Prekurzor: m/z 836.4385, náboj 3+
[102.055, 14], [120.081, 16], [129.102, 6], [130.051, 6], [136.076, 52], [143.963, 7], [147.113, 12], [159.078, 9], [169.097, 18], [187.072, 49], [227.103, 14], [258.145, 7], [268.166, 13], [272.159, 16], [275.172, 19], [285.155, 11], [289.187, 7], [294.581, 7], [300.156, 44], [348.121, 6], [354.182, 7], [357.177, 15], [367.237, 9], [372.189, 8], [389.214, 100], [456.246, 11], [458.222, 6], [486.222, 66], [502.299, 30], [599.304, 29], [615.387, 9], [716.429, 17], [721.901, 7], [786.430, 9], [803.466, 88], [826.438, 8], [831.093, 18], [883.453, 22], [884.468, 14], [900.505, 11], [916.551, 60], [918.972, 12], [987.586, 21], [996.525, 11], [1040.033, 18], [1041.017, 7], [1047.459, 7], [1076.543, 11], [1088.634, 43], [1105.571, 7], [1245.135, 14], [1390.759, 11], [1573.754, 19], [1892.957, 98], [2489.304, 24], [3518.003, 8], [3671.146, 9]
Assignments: 102.06 (immonium E); 120.08 (immonium F); 129.10 (y1-H2O); 147.11 (y1); 159.08 (a2); 187.07 (b2); 258.15 (y2-NH3); 272.16 (a3); 275.17 (y2); 285.16 (IGN internal); 300.16 (b3); 357.18 (b4); 372.19 (y3-NH3); 389.21 (y3); 458.22 (a5); 486.22 (b5); 502.30 (y4); 599.30 (b6); 615.39 (y5); 716.43 (y6); 786.43 (y7-NH3); 803.47 (y7); 883.45 (b9); 916.55 (y8); 987.59 (y9); 1088.63 (y10); 1390.76 (y14); 1573.75 (b17-H2O)
Peptide matches:
1. DAIGEIGNISFGSSATALSTLLNQK	high
Molecular formula: C108H179N29O39 | Theoretical neutral mass: 2506.2915 Da | Intensity explained: 63% | Taxon: Bacillus subtilis | Observed mass: 2506.294 Da

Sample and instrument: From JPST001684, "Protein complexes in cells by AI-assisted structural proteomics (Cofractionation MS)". Species sampled: Bacillus subtilis subsp. subtilis str. 168. Sample details: strain: 168. The proteins had been digested by trypsin. The spectra were recorded on Q Exactive.